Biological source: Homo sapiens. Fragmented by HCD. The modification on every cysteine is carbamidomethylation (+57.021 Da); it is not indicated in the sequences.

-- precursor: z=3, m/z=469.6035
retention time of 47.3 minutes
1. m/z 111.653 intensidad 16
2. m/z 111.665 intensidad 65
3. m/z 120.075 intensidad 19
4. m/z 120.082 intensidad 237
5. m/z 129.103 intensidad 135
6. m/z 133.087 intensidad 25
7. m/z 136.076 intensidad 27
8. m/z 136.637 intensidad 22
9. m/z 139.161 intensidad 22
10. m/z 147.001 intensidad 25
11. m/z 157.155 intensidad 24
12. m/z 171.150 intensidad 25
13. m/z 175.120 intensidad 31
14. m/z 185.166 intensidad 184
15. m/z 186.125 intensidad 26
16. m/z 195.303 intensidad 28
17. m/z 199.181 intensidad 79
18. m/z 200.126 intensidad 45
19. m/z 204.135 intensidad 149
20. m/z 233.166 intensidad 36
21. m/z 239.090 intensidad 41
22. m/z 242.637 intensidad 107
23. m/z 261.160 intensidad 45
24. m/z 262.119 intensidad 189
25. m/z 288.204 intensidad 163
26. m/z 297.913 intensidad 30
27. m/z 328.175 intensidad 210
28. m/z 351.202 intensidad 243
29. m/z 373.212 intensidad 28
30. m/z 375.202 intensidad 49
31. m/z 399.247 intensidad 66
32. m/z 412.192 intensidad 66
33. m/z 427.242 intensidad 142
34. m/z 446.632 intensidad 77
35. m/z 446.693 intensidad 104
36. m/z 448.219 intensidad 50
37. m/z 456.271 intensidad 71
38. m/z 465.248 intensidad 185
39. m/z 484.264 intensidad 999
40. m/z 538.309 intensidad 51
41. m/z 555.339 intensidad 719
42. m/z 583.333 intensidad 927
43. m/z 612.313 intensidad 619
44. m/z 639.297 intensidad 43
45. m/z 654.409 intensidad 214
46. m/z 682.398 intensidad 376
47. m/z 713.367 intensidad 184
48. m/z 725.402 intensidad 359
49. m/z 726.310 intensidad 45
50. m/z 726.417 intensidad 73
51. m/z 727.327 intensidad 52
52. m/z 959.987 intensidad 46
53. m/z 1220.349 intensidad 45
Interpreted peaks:
ion	m/z
F immonium	120.08
y1-H2O	129.10
y2-H2O	186.13
y2	204.14
int LF-CO	233.17
b5²⁺	242.64
int LF	261.16
int FN	262.12
b3	328.18
y3	351.20
int LFN	375.20
a4	399.25
b4	427.24
y4-NH3	448.22
a5	456.27
y4	465.25
b5	484.26
a6	555.34
b6	583.33
y5	612.31
a7	654.41
b7	682.40
y6	725.40
Putative peptide: RGNVGVVLFNFGK - secure
Formula: C65H103N19O16 | Calculated monoisotopic mass: 1405.7830 Da | Error: +4.0 ppm | Organism: Homo sapiens